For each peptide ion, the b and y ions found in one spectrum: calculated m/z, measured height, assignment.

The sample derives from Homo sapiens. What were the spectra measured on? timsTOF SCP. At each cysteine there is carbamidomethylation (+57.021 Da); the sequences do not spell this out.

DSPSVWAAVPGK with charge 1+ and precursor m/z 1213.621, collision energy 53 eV
[301.187, 85] "y3"
[471.293, 45] "y5"
[486.219, 100] "b5"
[672.299, 69] "b6"
[728.409, 41] "y7"
[743.336, 30] "b7"
[814.373, 34] "b8"
[913.441, 16] "b9"
[1098.594, 52] "y11"

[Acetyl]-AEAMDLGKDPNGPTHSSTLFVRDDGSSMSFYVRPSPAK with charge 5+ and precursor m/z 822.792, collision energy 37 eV
[314.135, 85] "b3"
[499.287, 60] "y5"
[560.202, 68] "b5"
[655.389, 29] "y6"
[754.457, 64] "y7"
[814.891, 100] "y15^2"
[973.430, 70] "b9"
[1064.589, 61] "y9"

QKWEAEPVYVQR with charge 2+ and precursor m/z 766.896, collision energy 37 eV
[402.246, 70] "y3"
[643.320, 45] "b5"
[761.430, 100] "y6"
[961.510, 89] "y8"
[1276.632, 88] "y10"

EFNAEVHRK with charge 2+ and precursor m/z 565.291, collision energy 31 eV
[277.118, 8] "b2"
[303.214, 22] "y2"
[391.161, 43] "b3"
[440.273, 75] "y3"
[462.198, 30] "b4"
[539.341, 100] "y4"
[591.241, 17] "b5"
[668.384, 22] "y5"
[690.309, 16] "b6"
[739.421, 68] "y6"
[827.368, 9] "b7"
[853.464, 89] "y7"
[983.469, 11] "b8"
[1000.532, 1] "y8"

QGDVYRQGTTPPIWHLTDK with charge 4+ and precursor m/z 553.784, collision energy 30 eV
[307.169, 74] "y5^2"
[363.187, 65] "y3"
[400.208, 37] "y6^2"
[476.271, 19] "y4"
[503.241, 70] "b9^2"
[505.277, 57] "y8^2"
[553.765, 25] "b10^2"
[553.803, 70] "y9^2"
[613.330, 100] "y5"
[719.347, 40] "b6"
[747.391, 40] "y13^2"
[799.410, 36] "y6"
[800.399, 35] "b14^2"
[906.973, 44] "y15^2"
[912.494, 32] "y7"
[925.471, 5] "b16^2"
[1009.547, 28] "y8"
[1106.599, 21] "y9"

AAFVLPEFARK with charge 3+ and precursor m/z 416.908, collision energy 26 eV
[290.150, 45] "b3"
[374.211, 100] "y6^2"
[374.251, 65] "y3"
[430.753, 78] "y7^2"
[502.302, 42] "b5"
[521.319, 44] "y4"
[650.362, 41] "y5"
[747.415, 49] "y6"
[860.499, 42] "y7"

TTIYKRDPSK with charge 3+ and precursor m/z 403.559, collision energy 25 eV
[234.145, 52] "y2"
[331.198, 66] "y3"
[439.740, 4] "b7^2"
[447.246, 41] "y7^2"
[479.250, 46] "b4"
[503.788, 100] "y8^2"
[554.311, 65] "y9^2"
[602.326, 36] "y5"
[730.421, 31] "y6"
[893.484, 18] "y7"

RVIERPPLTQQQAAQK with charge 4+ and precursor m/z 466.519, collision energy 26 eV
[275.171, 43] "y2"
[346.208, 39] "y3"
[376.232, 50] "b6^2"
[417.246, 100] "y4"
[424.759, 60] "b7^2"
[481.301, 98] "b8^2"
[498.303, 40] "b4"
[531.825, 56] "b9^2"
[545.304, 36] "y5"
[595.854, 90] "b10^2"
[654.405, 45] "b5"
[659.883, 66] "b11^2"
[673.363, 33] "y6"
[723.912, 29] "b12^2"
[801.421, 34] "y7"

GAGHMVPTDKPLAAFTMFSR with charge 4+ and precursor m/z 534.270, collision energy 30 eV
[454.187, 57] "b5"
[540.260, 100] "y4"
[553.255, 45] "b6"
[641.308, 55] "y5"
[994.477, 36] "b10"

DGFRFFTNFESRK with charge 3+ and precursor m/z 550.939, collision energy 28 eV
[303.214, 64] "y2"
[333.682, 74] "y5^2"
[385.685, 70] "b6^2"
[390.246, 22] "y3"
[390.704, 72] "y6^2"
[436.208, 68] "b7^2"
[441.227, 57] "y7^2"
[476.225, 34] "b4"
[493.230, 62] "b8^2"
[519.289, 64] "y4"
[588.296, 45] "y9^2"
[623.294, 43] "b5"
[666.346, 42] "y10^2"
[666.357, 100] "y5"
[752.852, 55] "b12^2"
[770.362, 78] "b6"
[780.400, 44] "y6"
[871.410, 32] "b7"
[881.448, 40] "y7"
[985.453, 36] "b8"